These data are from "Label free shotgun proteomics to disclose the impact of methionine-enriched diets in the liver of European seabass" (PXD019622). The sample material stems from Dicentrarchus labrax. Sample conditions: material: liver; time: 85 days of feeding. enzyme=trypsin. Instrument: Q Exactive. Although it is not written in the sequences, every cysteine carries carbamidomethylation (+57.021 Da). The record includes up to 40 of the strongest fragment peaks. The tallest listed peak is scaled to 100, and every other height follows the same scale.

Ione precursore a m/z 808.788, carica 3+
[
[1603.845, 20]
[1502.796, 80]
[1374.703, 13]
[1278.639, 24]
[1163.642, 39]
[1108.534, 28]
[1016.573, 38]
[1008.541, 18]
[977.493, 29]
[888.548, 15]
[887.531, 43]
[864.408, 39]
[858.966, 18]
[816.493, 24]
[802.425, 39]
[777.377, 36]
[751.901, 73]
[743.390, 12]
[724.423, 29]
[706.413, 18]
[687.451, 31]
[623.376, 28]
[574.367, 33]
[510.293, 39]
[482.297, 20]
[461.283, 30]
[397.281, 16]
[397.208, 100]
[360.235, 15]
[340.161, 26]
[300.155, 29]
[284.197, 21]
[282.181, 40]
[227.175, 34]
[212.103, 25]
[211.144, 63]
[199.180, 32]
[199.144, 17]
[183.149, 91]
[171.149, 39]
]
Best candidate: VVPLADILTPNQFEAELLTGRK
P(correct): 99%
PTMs: none
Calculated monoisotopic mass: 2423.3424 Da
Bonds covered: 13 of 21
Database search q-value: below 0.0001
Stretches of unproven order: P3-L4, A5-I7, P10-Q12, G20-K22
Fragment matches:
[
[1603.845, 20] y14
[1502.796, 80] y13
[1374.703, 13] n/a
[1278.639, 24] n/a
[1163.642, 39] y10
[1108.534, 28] n/a
[1016.573, 38] y9
[1008.541, 18] y18^2+
[977.493, 29] n/a
[888.548, 15] n/a
[887.531, 43] y8
[864.408, 39] n/a
[858.966, 18] y15^2+
[816.493, 24] y7
[802.425, 39] y14^2+
[777.377, 36] n/a
[751.901, 73] y13^2+
[743.390, 12] y13-NH3^2+
[724.423, 29] n/a
[706.413, 18] n/a
[687.451, 31] y6
[623.376, 28] internal-PLADIL
[574.367, 33] y5
[510.293, 39] internal-PLADI
[482.297, 20] n/a
[461.283, 30] y4
[397.281, 16] n/a
[397.208, 100] internal-PLAD
[360.235, 15] y3
[340.161, 26] internal-PNQ
[300.155, 29] internal-LAD
[284.197, 21] n/a
[282.181, 40] internal-PLA
[227.175, 34] n/a
[212.103, 25] internal-PN
[211.144, 63] internal-PL
[199.180, 32] n/a
[199.144, 17] b2
[183.149, 91] internal-PL-CO
[171.149, 39] a2
]
Probable second peptide in the scan: LIIGLMLSPAEFDAK (2+), giving b2 227.175, b4 397.281, y7 777.377, y8 864.408, y9 977.493, y10 1108.534, y12 1278.639